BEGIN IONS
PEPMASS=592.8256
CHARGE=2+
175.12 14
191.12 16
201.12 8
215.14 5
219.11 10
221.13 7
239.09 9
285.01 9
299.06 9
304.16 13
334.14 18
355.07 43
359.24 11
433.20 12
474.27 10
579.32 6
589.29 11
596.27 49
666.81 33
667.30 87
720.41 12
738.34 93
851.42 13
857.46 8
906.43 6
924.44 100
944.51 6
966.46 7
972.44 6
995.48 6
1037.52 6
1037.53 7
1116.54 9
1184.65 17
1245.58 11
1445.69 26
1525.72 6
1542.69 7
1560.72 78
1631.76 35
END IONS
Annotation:
175.12: y1 +R
720.41: y6
857.46: y7 +H
201.12: a2
1184.65: p
Candidates, best first:
1. LDVHYAPTIR: strong
Molecular formula: C54H85N15O15
Precursor mass error: +1.4 ppm
Share of listed intensity explained: 7%
Bonds covered: 3 of 9
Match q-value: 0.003
Protein: Nephrin (NPHS1, O60500)
Protein's organism: Homo sapiens
Precursor neutral mass: 1183.637 Da

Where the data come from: The origin of the sample is Homo sapiens. Cleavage enzyme: trypsin. Source instrument: Q Exactive.